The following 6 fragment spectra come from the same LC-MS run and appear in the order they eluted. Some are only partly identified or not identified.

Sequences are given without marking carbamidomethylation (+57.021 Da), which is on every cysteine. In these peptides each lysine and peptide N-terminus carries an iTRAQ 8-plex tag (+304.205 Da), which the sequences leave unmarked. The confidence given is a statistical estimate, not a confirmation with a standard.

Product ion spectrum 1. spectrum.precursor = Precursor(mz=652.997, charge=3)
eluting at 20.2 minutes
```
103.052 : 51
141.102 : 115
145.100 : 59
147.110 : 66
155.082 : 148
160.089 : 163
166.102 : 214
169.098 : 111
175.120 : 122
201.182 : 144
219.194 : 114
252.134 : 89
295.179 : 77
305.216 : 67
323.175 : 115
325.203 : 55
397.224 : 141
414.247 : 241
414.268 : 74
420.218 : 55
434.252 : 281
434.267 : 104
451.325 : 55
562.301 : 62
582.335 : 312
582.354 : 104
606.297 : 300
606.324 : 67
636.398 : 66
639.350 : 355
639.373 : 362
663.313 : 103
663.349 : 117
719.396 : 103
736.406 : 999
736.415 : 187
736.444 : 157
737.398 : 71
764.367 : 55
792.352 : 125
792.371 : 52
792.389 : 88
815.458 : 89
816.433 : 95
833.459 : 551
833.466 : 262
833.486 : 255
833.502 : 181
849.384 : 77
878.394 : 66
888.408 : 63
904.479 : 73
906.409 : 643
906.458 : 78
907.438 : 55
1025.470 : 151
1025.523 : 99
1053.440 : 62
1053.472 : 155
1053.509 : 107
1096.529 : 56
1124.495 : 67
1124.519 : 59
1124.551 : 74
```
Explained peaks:
| m/z | ion |
|---|---|
| 175.120 | y1 |
| 414.247 | y4 |
| 582.335 | y6 |
| 639.350 | y7 |
| 736.406 | y8 |
| 833.466 | y9 |
| 434.252 | b1 |
| 606.297 | b3 |
| 663.313 | b4 |
| 792.371 | b5 |
| 849.384 | b6 |
| 906.409 | b7 |
| 1053.472 | b8 |
| 1124.519 | b9 |
| 397.224 | y4-NH3 |
| 719.396 | y8-NH3 |
| 816.433 | y9-NH3 |
| 888.408 | b7-H2O |
| 764.367 | a5 |
| 141.102 | int AP-CO |
| 155.082 | int PG |
| 169.098 | int AP |
| 252.134 | int PPG |
Top hit: EGDGEGGFAPPGPAPAAR, near certain, 99%
Mods: only the fixed ones
Matched intensity: 51%
Protein: ubiquitinyl hydrolase 1 (USP43, A0ABI7XI16)
Order not fixed by the main ion series: G2-D3, P13-A14, P15-A17

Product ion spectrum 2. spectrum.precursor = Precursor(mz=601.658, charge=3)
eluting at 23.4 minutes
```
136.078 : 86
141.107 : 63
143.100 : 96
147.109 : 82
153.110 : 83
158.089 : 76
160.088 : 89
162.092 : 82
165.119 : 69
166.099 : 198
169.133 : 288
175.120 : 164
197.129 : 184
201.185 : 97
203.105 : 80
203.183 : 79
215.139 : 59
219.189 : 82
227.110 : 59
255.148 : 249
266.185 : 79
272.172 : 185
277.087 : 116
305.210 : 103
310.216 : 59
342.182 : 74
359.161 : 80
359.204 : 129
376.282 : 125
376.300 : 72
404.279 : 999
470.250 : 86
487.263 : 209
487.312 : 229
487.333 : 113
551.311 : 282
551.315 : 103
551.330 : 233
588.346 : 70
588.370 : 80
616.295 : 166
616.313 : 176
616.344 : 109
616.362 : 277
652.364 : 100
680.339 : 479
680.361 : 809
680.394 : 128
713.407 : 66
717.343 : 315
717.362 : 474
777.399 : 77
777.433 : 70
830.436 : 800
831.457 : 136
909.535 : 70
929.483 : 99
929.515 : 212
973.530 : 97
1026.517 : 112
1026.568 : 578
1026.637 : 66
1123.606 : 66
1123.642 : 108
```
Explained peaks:
| m/z | ion |
|---|---|
| 175.120 | y1 |
| 272.172 | y2 |
| 359.204 | y3 |
| 487.263 | y4 |
| 616.313 | y5 |
| 717.362 | y6 |
| 830.436 | y7 |
| 929.515 | y8 |
| 1026.568 | y9 |
| 1123.606 | y10 |
| 404.279 | b1 |
| 551.315 | b2 |
| 680.361 | b3 |
| 777.399 | b4 |
| 973.530 | b6 |
| 158.089 | y1-NH3 |
| 255.148 | y2-NH3 |
| 342.182 | y3-NH3 |
| 616.362 | b3-CH4SO |
| 909.535 | b6-CH4SO |
| 376.282 | a1 |
| 652.364 | a3 |
| 169.133 | int PV-CO |
| 197.129 | int PV |
| 215.139 | int IT |
| 277.087 | int M(+15.99)E |
Top hit: VM(+15.99)EPPVITEQSPR, near certain, 99%
Mods: oxidation on M2
Matched intensity: 59%
Protein: L1 cell adhesion molecule (L1CAM, A0ABI7VRW1)
Order not fixed by the main ion series: none

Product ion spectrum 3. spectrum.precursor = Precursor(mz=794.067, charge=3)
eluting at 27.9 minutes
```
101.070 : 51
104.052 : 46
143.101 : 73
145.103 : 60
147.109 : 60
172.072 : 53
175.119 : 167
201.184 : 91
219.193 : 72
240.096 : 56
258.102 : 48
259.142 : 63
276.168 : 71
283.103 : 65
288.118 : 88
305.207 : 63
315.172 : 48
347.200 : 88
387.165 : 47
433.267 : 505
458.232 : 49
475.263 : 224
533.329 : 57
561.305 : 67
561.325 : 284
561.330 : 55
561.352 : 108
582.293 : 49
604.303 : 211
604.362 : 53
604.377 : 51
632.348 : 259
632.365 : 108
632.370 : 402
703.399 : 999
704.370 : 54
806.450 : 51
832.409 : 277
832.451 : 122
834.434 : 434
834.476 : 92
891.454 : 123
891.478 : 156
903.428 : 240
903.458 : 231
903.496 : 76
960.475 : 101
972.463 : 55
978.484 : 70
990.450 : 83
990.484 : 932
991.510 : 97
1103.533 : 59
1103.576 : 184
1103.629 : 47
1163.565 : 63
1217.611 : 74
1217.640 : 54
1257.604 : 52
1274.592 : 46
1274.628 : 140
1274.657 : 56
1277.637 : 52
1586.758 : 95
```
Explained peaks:
| m/z | ion |
|---|---|
| 175.119 | y1 |
| 276.168 | y2 |
| 347.200 | y3 |
| 475.263 | y4 |
| 604.303 | y5 |
| 832.409 | y7 |
| 903.458 | y8 |
| 990.484 | y9 |
| 1103.576 | y10 |
| 1217.611 | y11 |
| 1274.628 | y12 |
| 433.267 | b1 |
| 561.330 | b2 |
| 632.365 | b3 |
| 703.399 | b4 |
| 834.434 | b5 |
| 891.454 | b6 |
| 978.484 | b7 |
| 1163.565 | b9 |
| 1277.637 | b10 |
| 259.142 | y2-NH3 |
| 458.232 | y4-NH3 |
| 972.463 | y9-H2O |
| 1257.604 | y12-NH3 |
| 960.475 | b7-H2O |
| 533.329 | a2 |
| 604.377 | a3 |
| 806.450 | a5 |
| 172.072 | int GN |
| 288.118 | int SAE |
| 101.070 | imm Q |
| 104.052 | imm M |
Top hit: QQAAMGSQGNLSAEVEQATR, near certain, 99%
Mods: only the fixed ones
Matched intensity: 64%
Protein: V-type proton ATPase subunit G (ATP6V1G2, A0ABI7ZCS3)
Order not fixed by the main ion series: E14-V15

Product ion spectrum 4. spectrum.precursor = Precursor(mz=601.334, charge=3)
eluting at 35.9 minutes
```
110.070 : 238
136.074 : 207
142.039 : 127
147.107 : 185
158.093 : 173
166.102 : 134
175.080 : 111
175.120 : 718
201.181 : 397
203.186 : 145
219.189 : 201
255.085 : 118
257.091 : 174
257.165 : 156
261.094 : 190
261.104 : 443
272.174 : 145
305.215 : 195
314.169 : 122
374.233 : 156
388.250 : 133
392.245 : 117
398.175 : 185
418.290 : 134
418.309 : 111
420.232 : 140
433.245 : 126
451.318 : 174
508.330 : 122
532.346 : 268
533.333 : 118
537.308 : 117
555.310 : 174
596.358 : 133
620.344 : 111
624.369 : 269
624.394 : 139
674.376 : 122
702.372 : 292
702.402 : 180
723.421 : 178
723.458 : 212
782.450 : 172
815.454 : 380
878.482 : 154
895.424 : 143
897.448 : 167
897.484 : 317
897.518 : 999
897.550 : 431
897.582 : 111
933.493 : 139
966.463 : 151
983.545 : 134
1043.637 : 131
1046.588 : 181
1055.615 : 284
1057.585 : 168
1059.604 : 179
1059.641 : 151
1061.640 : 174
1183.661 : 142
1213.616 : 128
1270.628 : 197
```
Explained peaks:
| m/z | ion |
|---|---|
| 175.120 | y1 |
| 895.424 | y7 |
| 966.463 | y8 |
| 624.369 | b3 |
| 723.421 | b4 |
| 158.093 | y1-NH3 |
| 314.169 | y5-H2O²⁺ |
| 136.074 | imm Y |
Top hit: TFAVLAYSNVQER, likely, 70% or anything else, long shot, 30%

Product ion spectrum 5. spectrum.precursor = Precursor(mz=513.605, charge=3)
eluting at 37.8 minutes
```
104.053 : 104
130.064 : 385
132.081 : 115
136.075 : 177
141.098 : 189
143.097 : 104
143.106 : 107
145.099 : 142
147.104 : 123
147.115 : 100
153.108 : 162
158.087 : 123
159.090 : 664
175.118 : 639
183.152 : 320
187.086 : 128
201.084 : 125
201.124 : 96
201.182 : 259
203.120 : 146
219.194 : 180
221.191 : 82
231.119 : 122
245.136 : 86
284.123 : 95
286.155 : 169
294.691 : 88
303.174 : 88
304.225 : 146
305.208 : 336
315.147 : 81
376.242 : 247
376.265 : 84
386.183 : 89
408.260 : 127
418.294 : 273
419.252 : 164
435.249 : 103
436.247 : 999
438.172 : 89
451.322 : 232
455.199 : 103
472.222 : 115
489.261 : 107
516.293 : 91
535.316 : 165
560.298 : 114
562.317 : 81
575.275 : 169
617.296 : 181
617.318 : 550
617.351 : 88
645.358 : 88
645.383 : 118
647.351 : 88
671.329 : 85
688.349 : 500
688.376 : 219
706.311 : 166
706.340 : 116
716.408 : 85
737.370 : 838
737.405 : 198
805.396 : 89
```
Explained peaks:
| m/z | ion |
|---|---|
| 175.118 | y1 |
| 303.174 | y2 |
| 489.261 | y3 |
| 245.136 | y3²⁺ |
| 560.298 | y4 |
| 617.318 | y5 |
| 688.349 | y6 |
| 436.247 | b1 |
| 535.316 | b2 |
| 737.370 | b4 |
| 286.155 | y2-NH3 |
| 472.222 | y3-NH3 |
| 671.329 | y6-NH3 |
| 408.260 | a1 |
| 386.183 | int AWQ |
| 104.053 | imm M |
| 159.090 | imm W |
Top hit: MVSDIAGAWQR at M+1, very likely, 90%
Mods: only the fixed ones
Matched intensity: 44%
Order not fixed by the main ion series: S3-D4

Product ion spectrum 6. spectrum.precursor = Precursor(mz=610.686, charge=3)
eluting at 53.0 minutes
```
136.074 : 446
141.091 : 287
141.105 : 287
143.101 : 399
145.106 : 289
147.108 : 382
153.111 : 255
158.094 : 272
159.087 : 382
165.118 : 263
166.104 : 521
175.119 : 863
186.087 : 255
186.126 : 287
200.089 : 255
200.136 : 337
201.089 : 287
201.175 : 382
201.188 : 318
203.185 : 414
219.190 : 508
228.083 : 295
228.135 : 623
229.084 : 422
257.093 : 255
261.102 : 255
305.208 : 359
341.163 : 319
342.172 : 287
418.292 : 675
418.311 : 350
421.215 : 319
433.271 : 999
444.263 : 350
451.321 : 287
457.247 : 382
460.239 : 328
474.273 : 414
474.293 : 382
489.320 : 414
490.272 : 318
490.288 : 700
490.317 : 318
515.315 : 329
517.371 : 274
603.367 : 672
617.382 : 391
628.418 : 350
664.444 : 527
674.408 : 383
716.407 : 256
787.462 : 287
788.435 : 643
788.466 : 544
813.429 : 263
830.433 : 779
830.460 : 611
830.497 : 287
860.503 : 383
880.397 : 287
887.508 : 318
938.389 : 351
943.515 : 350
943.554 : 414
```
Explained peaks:
| m/z | ion |
|---|---|
| 175.119 | y1 |
| 474.273 | y3 |
| 716.407 | y5 |
| 830.460 | y6 |
| 943.554 | y7 |
| 433.271 | b1 |
| 490.288 | b2 |
| 603.367 | b3 |
| 674.408 | b4 |
| 788.466 | b5 |
| 887.508 | b6 |
| 158.094 | y1-NH3 |
| 457.247 | y3-NH3 |
| 813.429 | y6-NH3 |
Top hit: QGLANVLNLEWLR, near certain, 99%
Mods: only the fixed ones
Matched intensity: 28%
Protein: HECT-type E3 ubiquitin transferase (UBE3C, A0ABI7VQD5)
Order not fixed by the main ion series: L9-E10, W11-L12

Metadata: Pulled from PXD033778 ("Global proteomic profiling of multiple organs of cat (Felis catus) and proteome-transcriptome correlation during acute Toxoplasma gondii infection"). Material from Felis catus was analysed. Enzyme: trypsin. The experiment used TripleTOF 5600 as its mass spectrometer.